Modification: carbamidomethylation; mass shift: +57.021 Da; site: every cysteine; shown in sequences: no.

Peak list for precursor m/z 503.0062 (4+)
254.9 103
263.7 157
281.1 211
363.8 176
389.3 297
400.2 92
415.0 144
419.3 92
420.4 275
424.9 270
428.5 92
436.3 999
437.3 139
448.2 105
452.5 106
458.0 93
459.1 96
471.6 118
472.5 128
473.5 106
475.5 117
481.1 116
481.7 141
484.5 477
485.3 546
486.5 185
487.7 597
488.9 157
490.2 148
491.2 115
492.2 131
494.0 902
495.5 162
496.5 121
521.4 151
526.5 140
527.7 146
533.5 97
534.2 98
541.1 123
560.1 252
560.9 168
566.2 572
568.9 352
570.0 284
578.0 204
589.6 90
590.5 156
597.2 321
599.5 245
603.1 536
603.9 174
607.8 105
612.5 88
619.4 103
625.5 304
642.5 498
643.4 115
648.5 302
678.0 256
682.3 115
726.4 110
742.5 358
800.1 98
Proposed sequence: no reliable match
Measured neutral mass: 2007.996 Da

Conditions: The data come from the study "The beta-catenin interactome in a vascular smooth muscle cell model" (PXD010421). The sample was prepared from Rattus norvegicus. Conditions of this sample: strain: A10 (ATCC CRL-1476); material: aortic vascular smooth muscle cells; medium: high glucose DMEM with 10% fetal bovine serum; treatment: rabbit serum control pull-down; extract: immunoprecipitate eluate. Enzymatic digestion was performed using trypsin. Note that the data were acquired on LTQ Orbitrap Elite with CID fragmentation. Fragment m/z values are accurate only to about 0.5.